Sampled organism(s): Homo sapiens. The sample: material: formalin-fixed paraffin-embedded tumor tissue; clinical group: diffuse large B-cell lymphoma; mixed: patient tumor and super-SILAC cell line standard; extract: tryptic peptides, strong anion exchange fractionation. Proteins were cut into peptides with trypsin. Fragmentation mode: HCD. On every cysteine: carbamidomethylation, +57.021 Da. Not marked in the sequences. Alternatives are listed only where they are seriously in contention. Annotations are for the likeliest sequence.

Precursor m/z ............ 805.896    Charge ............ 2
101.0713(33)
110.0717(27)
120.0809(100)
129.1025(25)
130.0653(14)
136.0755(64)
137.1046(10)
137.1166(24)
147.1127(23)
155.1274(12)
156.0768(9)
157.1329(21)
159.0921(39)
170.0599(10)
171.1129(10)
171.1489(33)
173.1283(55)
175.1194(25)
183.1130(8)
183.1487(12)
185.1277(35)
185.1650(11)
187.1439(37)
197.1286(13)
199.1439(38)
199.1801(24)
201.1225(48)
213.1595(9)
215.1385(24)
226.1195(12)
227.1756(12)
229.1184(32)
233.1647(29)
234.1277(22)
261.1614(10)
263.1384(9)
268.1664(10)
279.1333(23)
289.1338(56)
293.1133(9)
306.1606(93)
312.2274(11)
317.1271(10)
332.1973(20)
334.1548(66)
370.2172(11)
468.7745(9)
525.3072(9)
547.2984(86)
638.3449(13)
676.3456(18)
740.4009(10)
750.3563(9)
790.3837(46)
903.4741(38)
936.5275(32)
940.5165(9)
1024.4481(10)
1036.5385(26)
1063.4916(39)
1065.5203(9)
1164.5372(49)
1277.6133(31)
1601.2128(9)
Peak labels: 120.0809 F immonium | 306.1606 a2 | 547.2984 y4 | 334.1548 b2 | 1164.5372 y9 | 790.3837 y6 | 1063.4916 y8 | 159.0921 W immonium | 903.4741 y7 | 101.0713 Q immonium | 1277.6133 y10 | 175.1194 y1 | 676.3456 y5
Peptide call: WFLTCINQ(deam)PQFR (95%)
Mods: deamidation on Q8
Elemental formula: C75H107N19O19S
Bonds covered: 8 of 11
Protein's organism: Homo sapiens